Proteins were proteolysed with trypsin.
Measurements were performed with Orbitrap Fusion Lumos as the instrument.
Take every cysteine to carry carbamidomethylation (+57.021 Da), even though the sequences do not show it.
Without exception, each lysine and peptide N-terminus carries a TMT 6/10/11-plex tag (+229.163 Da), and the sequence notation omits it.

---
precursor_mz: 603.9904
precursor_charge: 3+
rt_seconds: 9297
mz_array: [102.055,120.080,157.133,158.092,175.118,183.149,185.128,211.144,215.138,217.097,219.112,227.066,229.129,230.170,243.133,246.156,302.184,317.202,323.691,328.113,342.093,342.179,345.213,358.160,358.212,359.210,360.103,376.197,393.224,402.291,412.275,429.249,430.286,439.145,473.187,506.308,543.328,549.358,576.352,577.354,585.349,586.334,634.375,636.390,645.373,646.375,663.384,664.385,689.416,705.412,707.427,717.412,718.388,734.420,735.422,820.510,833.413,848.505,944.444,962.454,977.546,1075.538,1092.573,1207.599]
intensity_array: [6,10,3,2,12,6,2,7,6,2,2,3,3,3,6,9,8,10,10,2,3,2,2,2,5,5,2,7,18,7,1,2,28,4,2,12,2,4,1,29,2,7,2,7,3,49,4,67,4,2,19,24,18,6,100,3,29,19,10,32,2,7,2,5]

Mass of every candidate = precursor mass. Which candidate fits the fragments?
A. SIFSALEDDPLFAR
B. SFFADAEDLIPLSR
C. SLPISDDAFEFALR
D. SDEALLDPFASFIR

It is A, SIFSALEDDPLFAR.

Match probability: 99%
Labelled peaks:
m/z 735.422: b5+
m/z 664.385: b4+
m/z 646.375: b4-H2O+
m/z 962.454: y8+
m/z 577.354: b3+
m/z 833.413: y7+
m/z 430.286: b2+
m/z 717.412: b5-H2O+
m/z 707.427: a5+
m/z 848.505: b6+
m/z 718.388: y6+
m/z 393.224: y3+
m/z 506.308: y4+
m/z 175.118: y1+
m/z 120.080: F immonium
m/z 317.202: b1+
m/z 944.444: y8-H2O+
m/z 246.156: y2+
m/z 302.184: y5++
m/z 586.334: y5-NH3+
m/z 402.291: a2+
m/z 211.144: internal PL
m/z 636.390: a4+
m/z 1075.538: y9+
m/z 376.197: y3-NH3+
m/z 183.149: internal PL-CO
m/z 102.055: E immonium
m/z 243.133: internal LE
m/z 215.138: internal LE-CO
m/z 1207.599: b9+
m/z 358.212: internal PLF
m/z 549.358: a3+
m/z 230.170: cleaved tag
m/z 342.093: internal EDD-H2O
m/z 157.133: internal AL-CO
m/z 229.129: y2-NH3+
m/z 820.510: a6+
m/z 429.249: internal PLFA
m/z 1092.573: b8+
m/z 977.546: b7+
m/z 158.092: y1-NH3+
m/z 358.160: internal LED
m/z 185.128: internal AL
m/z 219.112: internal FA
m/z 473.187: internal LEDD
m/z 360.103: internal EDD
m/z 328.113: internal DDP
m/z 412.275: b2-H2O+